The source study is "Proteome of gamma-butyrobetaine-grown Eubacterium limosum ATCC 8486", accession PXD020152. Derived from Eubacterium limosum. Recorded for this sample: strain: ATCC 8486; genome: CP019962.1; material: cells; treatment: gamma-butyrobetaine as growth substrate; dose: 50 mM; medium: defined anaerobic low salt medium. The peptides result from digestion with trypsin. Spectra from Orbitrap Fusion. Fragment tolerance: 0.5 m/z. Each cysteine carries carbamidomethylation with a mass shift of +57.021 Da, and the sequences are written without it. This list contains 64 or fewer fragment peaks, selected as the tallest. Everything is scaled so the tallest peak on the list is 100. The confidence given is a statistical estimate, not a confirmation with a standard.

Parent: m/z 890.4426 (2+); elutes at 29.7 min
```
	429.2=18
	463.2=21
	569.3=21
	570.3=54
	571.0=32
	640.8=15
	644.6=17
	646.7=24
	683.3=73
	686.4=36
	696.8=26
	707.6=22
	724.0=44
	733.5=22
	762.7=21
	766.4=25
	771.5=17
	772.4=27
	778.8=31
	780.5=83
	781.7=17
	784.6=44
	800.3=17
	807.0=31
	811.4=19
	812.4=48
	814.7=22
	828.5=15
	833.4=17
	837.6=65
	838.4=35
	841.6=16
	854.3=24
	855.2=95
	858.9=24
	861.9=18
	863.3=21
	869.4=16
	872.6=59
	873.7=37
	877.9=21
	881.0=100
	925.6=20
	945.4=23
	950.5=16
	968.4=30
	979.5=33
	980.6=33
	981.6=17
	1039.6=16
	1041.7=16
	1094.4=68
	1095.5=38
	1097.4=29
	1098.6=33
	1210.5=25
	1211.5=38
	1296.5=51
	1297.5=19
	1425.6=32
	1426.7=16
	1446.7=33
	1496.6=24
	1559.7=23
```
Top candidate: LVAAESDNPAEIHVLN[Deamidated]S (confidence 0.95)
Chemical formula: C76H122N20O29 | Calculated monoisotopic mass: 1778.8687 Da | Precursor mass error: +1.1 ppm | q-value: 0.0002 | Protein's organism: Eubacterium limosum | Measured neutral mass: 1778.871 Da | Stretches of unproven order: L1-V2, S6-D7, P9-A10, H13-V14, N16-S17
Identified fragments: 570.3 y(5) | 683.3 y(6) | 812.4 y(7) | 1094.4 y(10) | 1296.5 y(12) | 1425.6 y(13) | 1496.6 y(14) | 784.6 y(15)^2+ | 686.4 b(7) | 800.3 b(8) | 968.4 b(10) | 1097.4 b(11) | 1210.5 b(12) | 1446.7 b(14) | 724.0 b(14)^2+ | 1559.7 b(15) | 780.5 b(15)^2+ | 950.5 b(10)-H2O | 869.4 a(9) | 881.0 precursor-H2O^2+ | 1095.5 y(10) 13C | 1297.5 y(12) 13C | 1426.7 y(13) 13C